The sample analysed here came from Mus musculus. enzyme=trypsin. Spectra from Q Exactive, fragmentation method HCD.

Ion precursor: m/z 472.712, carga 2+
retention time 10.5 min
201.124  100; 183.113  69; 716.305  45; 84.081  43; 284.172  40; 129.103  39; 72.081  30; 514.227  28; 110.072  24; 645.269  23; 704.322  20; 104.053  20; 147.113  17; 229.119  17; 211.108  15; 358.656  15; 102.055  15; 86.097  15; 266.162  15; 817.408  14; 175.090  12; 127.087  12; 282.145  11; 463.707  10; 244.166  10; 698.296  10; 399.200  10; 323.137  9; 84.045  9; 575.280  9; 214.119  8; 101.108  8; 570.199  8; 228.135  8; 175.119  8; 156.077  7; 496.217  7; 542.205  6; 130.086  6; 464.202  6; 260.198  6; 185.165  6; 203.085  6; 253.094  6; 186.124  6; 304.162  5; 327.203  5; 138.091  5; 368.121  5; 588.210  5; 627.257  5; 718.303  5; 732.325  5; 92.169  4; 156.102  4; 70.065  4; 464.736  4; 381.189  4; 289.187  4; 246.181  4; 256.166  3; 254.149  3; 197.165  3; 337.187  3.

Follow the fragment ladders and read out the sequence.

With a charge of 2+, the precursor at m/z 472.712 amounts to 943.409 Da as a neutral molecule.

Here is the y series, read from the C-terminus and starting from water plus a proton (19.018):
y1 147.113: +128.095 = K
y2 284.172: +137.059 = H
y3 399.200: +115.028 = D
y4 514.227: +115.027 = D
y5 645.269: +131.042 = M
y6 716.305: +71.036 = A
Last y ion to whole peptide (MH+): 228.11 = possibly D + L/I, or E + V, or M + P

So far the sequence reads [228.11]AMDDHK, with masses in place of the unread parts.

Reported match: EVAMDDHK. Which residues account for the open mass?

228.11: EV, 228.111 by calculation
Whole peptide: calculated 943.407 Da, measured 943.409.

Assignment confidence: 0.99
Fragment annotation:
imm V 72.081
imm E-H2O 84.045
imm K-NH3 84.081
imm K 101.108
a1 102.055
imm M 104.053
imm H 110.072
y1-H2O 129.103
y1-NH3 130.086
y1 147.113
int AM-CO 175.090
a2 201.124
int AM 203.085
b2-H2O 211.108
b2 229.119
int DH 253.094
y2-H2O 266.162
b3-H2O 282.145
y2 284.172
y5(2+) 323.137
y6(2+) 358.656
int DDH 368.121
y3-H2O 381.189
y3 399.200
precursor-H2O(2+) 463.707
precursor-NH3(2+) 464.202
y4-H2O 496.217
y4 514.227
y5-H2O 627.257
y5 645.269
y6-H2O 698.296
y6 716.305